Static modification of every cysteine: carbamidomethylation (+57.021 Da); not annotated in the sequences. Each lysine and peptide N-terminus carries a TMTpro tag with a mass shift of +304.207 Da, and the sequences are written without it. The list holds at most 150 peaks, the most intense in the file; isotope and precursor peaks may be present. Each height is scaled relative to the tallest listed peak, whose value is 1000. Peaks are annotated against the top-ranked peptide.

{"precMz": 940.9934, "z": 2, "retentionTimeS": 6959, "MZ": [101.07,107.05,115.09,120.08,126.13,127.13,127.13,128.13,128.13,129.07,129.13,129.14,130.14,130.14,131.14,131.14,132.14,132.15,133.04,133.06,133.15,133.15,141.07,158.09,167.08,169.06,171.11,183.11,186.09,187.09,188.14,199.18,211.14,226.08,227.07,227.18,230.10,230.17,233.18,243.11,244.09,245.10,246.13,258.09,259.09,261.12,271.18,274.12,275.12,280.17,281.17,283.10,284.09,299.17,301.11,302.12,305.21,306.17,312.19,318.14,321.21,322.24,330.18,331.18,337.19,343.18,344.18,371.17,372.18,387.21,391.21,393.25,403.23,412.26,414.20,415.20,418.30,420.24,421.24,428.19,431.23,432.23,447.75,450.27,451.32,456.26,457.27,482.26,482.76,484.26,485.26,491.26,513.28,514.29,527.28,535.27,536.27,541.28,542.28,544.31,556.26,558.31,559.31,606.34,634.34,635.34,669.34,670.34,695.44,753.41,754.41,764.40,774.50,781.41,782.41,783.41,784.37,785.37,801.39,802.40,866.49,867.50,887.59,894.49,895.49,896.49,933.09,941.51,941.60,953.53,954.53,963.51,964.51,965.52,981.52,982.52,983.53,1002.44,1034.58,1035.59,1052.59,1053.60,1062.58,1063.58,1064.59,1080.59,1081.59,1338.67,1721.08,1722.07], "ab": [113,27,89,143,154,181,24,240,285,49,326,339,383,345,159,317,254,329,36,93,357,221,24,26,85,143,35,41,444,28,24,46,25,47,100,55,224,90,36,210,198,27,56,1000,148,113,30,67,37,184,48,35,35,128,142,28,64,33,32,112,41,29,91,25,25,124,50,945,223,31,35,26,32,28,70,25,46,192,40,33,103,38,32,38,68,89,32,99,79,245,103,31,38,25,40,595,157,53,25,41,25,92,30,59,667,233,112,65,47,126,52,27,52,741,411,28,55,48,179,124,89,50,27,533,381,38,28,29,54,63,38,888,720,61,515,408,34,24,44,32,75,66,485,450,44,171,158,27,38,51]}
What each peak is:
* 101.07 = Imm-Q
* 120.08 = Imm-F
* 126.13 = tag reporter
* 127.13 = tag reporter
* 127.13 = tag reporter
* 128.13 = tag reporter
* 128.13 = tag reporter
* 129.13 = tag reporter
* 129.14 = tag reporter
* 130.14 = tag reporter
* 130.14 = tag reporter
* 131.14 = tag reporter
* 131.14 = tag reporter
* 132.14 = tag reporter
* 132.15 = tag reporter
* 133.04 = Imm-C(cam)
* 133.15 = tag reporter
* 133.15 = tag reporter
* 158.09 = int(GQ-CO)
* 171.11 = int(LG)
* 186.09 = int(GQ)
* 187.09 = int(GQ) iso1
* 199.18 = int(IL-CO)
* 227.18 = int(IL)
* 230.10 = int(PC-CO)
* 243.11 = y2-H2O
* 244.09 = y2-NH3
* 245.10 = y2-NH3 iso1
* 246.13 = int(CI-CO)
* 258.09 = int(PC)
* 259.09 = int(PC) iso1
* 261.12 = y2
* 274.12 = int(CI)
* 299.17 = int(LGQ)
* 301.11 = y3-NH3
* 302.12 = y3-NH3 iso1
* 305.21 = whole tag
* 318.14 = y3
* 371.17 = int(PCI)
* 372.18 = int(PCI) iso1
* 387.21 = int(CIL)
* 412.26 = int(ILGQ)
* 414.20 = y4-NH3
* 415.20 = y4-NH3 iso1
* 420.24 = b1
* 421.24 = b1 iso1
* 431.23 = y4
* 432.23 = y4 iso1
* 484.26 = int(PCIL)
* 485.26 = int(PCIL) iso1
* 527.28 = y5-NH3
* 535.27 = b2
* 536.27 = b2 iso1
* 541.28 = int(PCILG)
* 542.28 = int(PCILG) iso1
* 544.31 = y5
* 606.34 = a3
* 634.34 = b3
* 635.34 = b3 iso1
* 669.34 = int(PCILGQ)
* 670.34 = int(PCILGQ) iso1
* 753.41 = a4
* 754.41 = a4 iso1
* 781.41 = b4
* 782.41 = b4 iso1
* 783.41 = b4 iso2
* 784.37 = y7-NH3
* 785.37 = y7-NH3 iso1
* 801.39 = y7
* 802.40 = y7 iso1
* 866.49 = a5
* 867.50 = a5 iso1
* 894.49 = b5
* 895.49 = b5 iso1
* 896.49 = b5 iso2
* 953.53 = a6
* 954.53 = a6 iso1
* 963.51 = b6-H2O
* 964.51 = b6-H2O iso1
* 965.52 = b6-H2O iso2
* 981.52 = b6
* 982.52 = b6 iso1
* 983.53 = b6 iso2
* 1052.59 = a7
* 1053.60 = a7 iso1
* 1062.58 = b7-H2O
* 1063.58 = b7-H2O iso1
* 1064.59 = b7-H2O iso2
* 1080.59 = b7
* 1081.59 = b7 iso1
Likeliest peptide: DDVFLSVPCILGQN, secure, 99%
Molecular formula: C77[13C]7H134N18[15N]2O26S
Intensity explained: 86%
Backbone bonds with an ion: 11 of 13
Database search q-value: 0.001
Protein: L-lactate dehydrogenase A chain (LDHA, P00338)
Protein positions: 285-298
Protein's organism: Homo sapiens
Observed mass: 1879.972 Da
Order not fixed by the main ion series: P8-C9, Q13-N14

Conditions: Sample details: organism: Homo sapiens; influenza A virus; strain: A549; material: cells; fraction: F14. The sample was digested using trypsin. Method used for fragmentation: HCD.